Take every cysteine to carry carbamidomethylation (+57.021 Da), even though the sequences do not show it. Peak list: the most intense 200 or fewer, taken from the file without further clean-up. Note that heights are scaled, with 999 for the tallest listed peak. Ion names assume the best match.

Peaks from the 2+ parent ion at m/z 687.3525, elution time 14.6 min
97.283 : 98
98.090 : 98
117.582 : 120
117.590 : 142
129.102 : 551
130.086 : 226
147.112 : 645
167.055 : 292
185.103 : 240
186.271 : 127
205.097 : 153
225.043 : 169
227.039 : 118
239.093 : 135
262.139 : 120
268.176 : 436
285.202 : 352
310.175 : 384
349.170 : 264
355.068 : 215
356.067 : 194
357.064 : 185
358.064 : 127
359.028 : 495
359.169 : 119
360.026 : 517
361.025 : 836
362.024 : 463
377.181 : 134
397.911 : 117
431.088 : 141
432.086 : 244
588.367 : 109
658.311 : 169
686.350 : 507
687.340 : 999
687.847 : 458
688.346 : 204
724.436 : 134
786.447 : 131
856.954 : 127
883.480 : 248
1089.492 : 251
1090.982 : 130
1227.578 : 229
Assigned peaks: 147.112 -> y1+; 262.139 -> y2+; 349.170 -> y3+; 1089.492 -> y10+; 285.202 -> b2+; 1227.578 -> b11+; 129.102 -> y1-H2O+; 130.086 -> y1-NH3+; 268.176 -> b2-NH3+
Putative peptide: KRPPMAMVNSDK - high
Cleavages seen: 4 of 11
Protein: Isocitrate dehydrogenase [NADP] (idh, A0A0K2G8E9)
Protein's organism: Nitrospira moscoviensis
Measured neutral mass: 1372.690 Da

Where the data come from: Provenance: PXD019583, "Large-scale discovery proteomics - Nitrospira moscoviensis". The biological material was derived from Nitrospira moscoviensis. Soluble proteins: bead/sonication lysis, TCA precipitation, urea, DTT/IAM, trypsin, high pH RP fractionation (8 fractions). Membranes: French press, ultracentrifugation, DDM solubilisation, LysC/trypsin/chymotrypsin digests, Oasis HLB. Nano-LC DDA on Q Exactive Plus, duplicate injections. Recorded for this sample: run type: fraction series; strain: M-1; genome: NZ_CP011801.1; material: cells; medium: NOB mineral salts medium with nitrite; setting: membrane bioreactor, steady state; extract: soluble protein fraction, high pH reversed-phase fractionated; fraction: high pH fraction 3. The peptides come from proteins digested with trypsin.